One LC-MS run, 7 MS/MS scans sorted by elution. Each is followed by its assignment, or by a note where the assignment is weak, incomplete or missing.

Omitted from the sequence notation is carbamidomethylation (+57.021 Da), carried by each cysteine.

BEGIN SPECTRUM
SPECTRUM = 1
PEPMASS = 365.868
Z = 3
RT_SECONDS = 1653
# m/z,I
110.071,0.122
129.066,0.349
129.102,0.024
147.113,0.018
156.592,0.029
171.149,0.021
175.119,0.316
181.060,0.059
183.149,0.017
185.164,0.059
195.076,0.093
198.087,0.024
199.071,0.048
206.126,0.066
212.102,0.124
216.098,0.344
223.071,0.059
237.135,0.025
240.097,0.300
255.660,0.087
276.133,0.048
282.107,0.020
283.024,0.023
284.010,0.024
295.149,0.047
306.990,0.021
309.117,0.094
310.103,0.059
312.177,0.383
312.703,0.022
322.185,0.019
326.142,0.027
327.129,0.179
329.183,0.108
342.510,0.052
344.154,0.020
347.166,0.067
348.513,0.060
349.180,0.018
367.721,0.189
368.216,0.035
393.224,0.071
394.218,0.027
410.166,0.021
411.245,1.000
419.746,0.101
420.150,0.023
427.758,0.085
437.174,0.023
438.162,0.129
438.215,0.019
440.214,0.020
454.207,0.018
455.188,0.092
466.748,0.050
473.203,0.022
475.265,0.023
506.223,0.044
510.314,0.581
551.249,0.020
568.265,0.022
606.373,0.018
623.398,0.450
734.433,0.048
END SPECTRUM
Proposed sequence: Q[Deamidated]QSQLVVHR
Match probability: 0.70
Could also be: QQ[Deamidated]SQLVVHR 0.15; QQSQ[Deamidated]LVVHR 0.10
The site of the modification is ambiguous.
Protein: Zinc finger protein 544 (ZNF544, Q6NX49)
Peak assignments under the best match: y1 = 175.119, y2 = 312.177, y2++ = 156.592, y3 = 411.245, y3++ = 206.126, y4 = 510.314, y4++ = 255.660, y5 = 623.398, y7++ = 419.746, b4 = 473.203, y2-NH3 = 295.149, y3-NH3 = 394.218, y5-NH3 = 606.373, y6-NH3 = 734.433, y6-NH3++ = 367.721, y8-NH3++ = 475.265, b2-H2O = 240.097, b3-H2O = 327.129, b4-H2O = 455.188, int QS-H2O = 198.087, int QS = 216.098, int VH = 237.135, int QSQ-H2O = 326.142, int SQL = 329.183, int QSQ = 344.154, imm(H) = 110.071

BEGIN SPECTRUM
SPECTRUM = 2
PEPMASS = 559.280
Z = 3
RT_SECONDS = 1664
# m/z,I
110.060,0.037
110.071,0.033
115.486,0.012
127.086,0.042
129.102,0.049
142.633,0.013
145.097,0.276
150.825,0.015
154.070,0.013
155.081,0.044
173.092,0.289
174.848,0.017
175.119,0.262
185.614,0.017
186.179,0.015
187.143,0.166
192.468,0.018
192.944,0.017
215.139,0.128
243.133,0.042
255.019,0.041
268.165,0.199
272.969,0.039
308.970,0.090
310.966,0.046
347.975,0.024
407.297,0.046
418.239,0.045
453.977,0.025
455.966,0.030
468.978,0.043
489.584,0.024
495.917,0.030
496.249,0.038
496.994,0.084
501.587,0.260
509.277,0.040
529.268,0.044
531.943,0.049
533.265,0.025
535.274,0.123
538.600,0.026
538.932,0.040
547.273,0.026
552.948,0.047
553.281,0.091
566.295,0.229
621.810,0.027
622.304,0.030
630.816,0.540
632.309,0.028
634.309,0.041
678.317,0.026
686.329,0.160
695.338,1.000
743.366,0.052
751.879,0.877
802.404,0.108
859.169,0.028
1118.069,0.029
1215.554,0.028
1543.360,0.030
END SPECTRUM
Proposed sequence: ATLEENRLNSEKDR picked at isotope +1
Match probability: 0.90
Elemental formula: C67H115N23O27 | Protein: Zinc finger protein 544 (ZNF544, Q6NX49) | Residues the ladder does not order: R7-N9, S10-E11, K12-D13
Peak assignments: y1 = 175.119, y3 = 418.239, y5 = 634.309, y8++ = 509.277, y9++ = 566.295, y10++ = 630.816, y11++ = 695.338, y12++ = 751.879, y12+++ = 501.587, y13++ = 802.404, y13+++ = 535.274, b2 = 173.092, y4-H2O = 529.268, y10-H2O++ = 621.810, y10-NH3++ = 622.304, y11-H2O++ = 686.329, y12-NH3++ = 743.366, b2-H2O = 155.081, b3-H2O = 268.165, a2 = 145.097, parent-H2O+++ = 552.948, parent-NH3+++ = 553.281, int TL-CO = 187.143, int TL = 215.139, int LE = 243.133

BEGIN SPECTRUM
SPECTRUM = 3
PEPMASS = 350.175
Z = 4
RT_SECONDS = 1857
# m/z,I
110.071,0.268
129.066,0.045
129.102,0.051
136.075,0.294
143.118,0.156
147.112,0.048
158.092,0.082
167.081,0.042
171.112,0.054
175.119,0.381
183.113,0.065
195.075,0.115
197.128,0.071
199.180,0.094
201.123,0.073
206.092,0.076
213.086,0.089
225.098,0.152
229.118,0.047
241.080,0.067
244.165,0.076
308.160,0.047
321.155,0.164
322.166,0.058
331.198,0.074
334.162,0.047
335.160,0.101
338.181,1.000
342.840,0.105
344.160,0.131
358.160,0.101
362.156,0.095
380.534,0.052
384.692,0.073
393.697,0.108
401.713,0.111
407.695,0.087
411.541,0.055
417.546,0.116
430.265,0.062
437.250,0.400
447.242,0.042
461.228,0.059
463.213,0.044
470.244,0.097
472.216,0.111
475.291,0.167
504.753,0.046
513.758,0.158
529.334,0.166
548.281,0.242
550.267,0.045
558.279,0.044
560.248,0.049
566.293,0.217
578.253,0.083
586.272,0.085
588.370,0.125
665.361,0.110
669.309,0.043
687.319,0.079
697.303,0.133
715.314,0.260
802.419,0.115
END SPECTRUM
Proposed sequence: EELSHHVEVYR
Match probability: 0.99
Elemental formula: C61H92N18O20 | Protein: Zinc finger protein 544 (ZNF544, Q6NX49) | Residues the ladder does not order: none
Peak assignments: y1 = 175.119, y2 = 338.181, y3 = 437.250, y4 = 566.293, y5 = 665.361, y6 = 802.419, y6++ = 401.713, y7++ = 470.244, y8++ = 513.758, y8+++ = 342.840, y9+++ = 380.534, y1-NH3 = 158.092, y4-H2O = 548.281, y8-H2O++ = 504.753, b2-H2O = 241.080, b5-H2O = 578.253, b6-H2O = 715.314, b6-H2O++ = 358.160, b7-H2O++ = 407.695, b8-H2O++ = 472.216, int LS-H2O = 183.113, int LS = 201.123, int SH = 225.098, int VE = 229.118, int SHH = 362.156, int SHHV = 461.228, imm(H) = 110.071, imm(Y) = 136.075

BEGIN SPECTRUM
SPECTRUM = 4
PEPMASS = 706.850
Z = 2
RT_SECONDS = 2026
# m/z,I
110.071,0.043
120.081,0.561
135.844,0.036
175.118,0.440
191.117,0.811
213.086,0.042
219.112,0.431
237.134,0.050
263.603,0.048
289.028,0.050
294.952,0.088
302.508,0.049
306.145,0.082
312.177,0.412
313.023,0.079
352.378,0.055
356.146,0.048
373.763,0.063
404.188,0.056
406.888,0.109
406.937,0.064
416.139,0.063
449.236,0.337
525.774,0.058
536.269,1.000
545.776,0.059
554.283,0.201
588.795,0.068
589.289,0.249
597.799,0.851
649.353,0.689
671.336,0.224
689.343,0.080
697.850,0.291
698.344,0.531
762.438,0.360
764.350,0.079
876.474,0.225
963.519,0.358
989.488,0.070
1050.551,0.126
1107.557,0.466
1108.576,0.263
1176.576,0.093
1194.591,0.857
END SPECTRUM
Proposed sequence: AFSGSSNLLSHHR
Match probability: 0.90
Elemental formula: C60H93N21O19 | Protein: Zinc finger protein 544 (ZNF544, Q6NX49) | Residues the ladder does not order: none
Peak assignments: y1 = 175.118, y2 = 312.177, y3 = 449.236, y4 = 536.269, y5 = 649.353, y6 = 762.438, y7 = 876.474, y8 = 963.519, y9 = 1050.551, y9++ = 525.774, y10 = 1107.557, y10++ = 554.283, y11 = 1194.591, y11++ = 597.799, y12++ = 671.336, b2 = 219.112, b3 = 306.145, b8 = 764.350, y10-NH3++ = 545.776, y11-H2O = 1176.576, y11-H2O++ = 588.795, y11-NH3++ = 589.289, a2 = 191.117, parent-H2O++ = 697.850, parent-NH3++ = 698.344, imm(H) = 110.071, imm(F) = 120.081

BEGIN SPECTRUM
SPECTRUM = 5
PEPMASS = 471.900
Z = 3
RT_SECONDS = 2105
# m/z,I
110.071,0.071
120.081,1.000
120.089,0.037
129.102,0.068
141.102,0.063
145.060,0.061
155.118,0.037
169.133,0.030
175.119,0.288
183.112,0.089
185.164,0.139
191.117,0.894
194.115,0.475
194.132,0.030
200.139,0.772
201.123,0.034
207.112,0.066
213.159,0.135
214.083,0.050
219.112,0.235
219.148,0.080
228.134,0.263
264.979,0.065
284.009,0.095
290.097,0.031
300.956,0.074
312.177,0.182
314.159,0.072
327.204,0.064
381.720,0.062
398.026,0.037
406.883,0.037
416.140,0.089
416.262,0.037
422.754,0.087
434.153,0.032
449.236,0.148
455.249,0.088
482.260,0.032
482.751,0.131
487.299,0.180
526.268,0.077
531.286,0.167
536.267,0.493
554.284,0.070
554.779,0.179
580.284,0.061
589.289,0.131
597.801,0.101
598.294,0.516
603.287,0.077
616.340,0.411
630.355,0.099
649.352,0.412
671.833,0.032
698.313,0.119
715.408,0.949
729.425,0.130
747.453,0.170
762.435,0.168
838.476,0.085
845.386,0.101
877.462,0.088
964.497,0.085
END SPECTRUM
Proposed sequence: AFSGSSN[Deamidated]LLSHHR
Match probability: 0.99
Elemental formula: C60H92N20O20 | Protein: Zinc finger protein 544 (ZNF544, Q6NX49) | Residues the ladder does not order: none
Peak assignments: y1 = 175.119, y2 = 312.177, y3 = 449.236, y4 = 536.267, y5 = 649.352, y6 = 762.435, y6++ = 381.720, y7 = 877.462, y8 = 964.497, y8++ = 482.751, y9++ = 526.268, y10++ = 554.779, y11++ = 598.294, y12++ = 671.833, b2 = 219.112, y11-H2O++ = 589.289, a2 = 191.117, int SG = 145.060, int LS-H2O = 183.112, int LS = 201.123, int SSN[Deamidated] = 290.097, imm(H) = 110.071, imm(F) = 120.081

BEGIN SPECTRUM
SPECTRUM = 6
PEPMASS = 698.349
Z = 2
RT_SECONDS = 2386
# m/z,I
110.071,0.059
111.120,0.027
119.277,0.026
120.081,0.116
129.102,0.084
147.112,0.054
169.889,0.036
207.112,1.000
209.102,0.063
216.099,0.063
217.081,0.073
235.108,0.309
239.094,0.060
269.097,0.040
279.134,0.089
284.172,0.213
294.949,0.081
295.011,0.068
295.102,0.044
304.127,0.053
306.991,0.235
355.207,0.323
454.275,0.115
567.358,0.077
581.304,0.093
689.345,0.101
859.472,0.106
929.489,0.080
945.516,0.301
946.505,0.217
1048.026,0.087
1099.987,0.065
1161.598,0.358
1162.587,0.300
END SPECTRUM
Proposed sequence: SFSQSYQ[Deamidated]LVAHK
Match probability: 0.85
Could also be: SFSQ[Deamidated]SYQLVAHK 0.15
The site of the modification is ambiguous.
Elemental formula: C63H94N16O20 | Protein: Zinc finger protein 544 (ZNF544, Q6NX49) | Residues the ladder does not order: S1-F2, S3-Q4, Y6-Q7
Peak assignments under the best match: y1 = 147.112, y2 = 284.172, y3 = 355.207, y4 = 454.275, y5 = 567.358, y7 = 859.472, y8 = 946.505, y10 = 1161.598, y10++ = 581.304, b2 = 235.108, y1-H2O = 129.102, y8-NH3 = 929.489, b3-H2O = 304.127, a2 = 207.112, parent-H2O++ = 689.345, int AH = 209.102, int SQ = 216.099, imm(H) = 110.071, imm(F) = 120.081

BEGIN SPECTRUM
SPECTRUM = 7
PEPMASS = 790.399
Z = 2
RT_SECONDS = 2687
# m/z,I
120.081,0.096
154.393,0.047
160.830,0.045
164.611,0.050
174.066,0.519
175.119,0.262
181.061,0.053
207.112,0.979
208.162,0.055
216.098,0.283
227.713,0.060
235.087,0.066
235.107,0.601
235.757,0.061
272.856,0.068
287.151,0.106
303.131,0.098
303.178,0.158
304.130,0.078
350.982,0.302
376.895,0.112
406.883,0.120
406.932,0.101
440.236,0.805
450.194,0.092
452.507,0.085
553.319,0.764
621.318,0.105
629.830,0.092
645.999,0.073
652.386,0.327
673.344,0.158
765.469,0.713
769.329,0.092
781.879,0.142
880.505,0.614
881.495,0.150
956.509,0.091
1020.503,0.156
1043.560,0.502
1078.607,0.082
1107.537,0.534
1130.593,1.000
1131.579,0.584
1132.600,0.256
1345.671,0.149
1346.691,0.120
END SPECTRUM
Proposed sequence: SFSQSYDLVIHQR
Match probability: 0.99
Elemental formula: C70H106N20O22 | Protein: Zinc finger protein 544 (ZNF544, Q6NX49) | Residues the ladder does not order: S1-F2
Peak assignments: y1 = 175.119, y2 = 303.178, y3 = 440.236, y4 = 553.319, y5 = 652.386, y6 = 765.469, y7 = 880.505, y8 = 1043.560, y9 = 1130.593, y10++ = 629.830, y11 = 1345.671, y11++ = 673.344, b2 = 235.107, b4 = 450.194, y10-NH3++ = 621.318, b3-H2O = 304.130, a2 = 207.112, parent-NH3++ = 781.879, int SQ = 216.098, int SQS = 303.131, imm(F) = 120.081

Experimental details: The sample analysed here came from Homo sapiens. The proteins were cleaved with trypsin. Fragmented by HCD.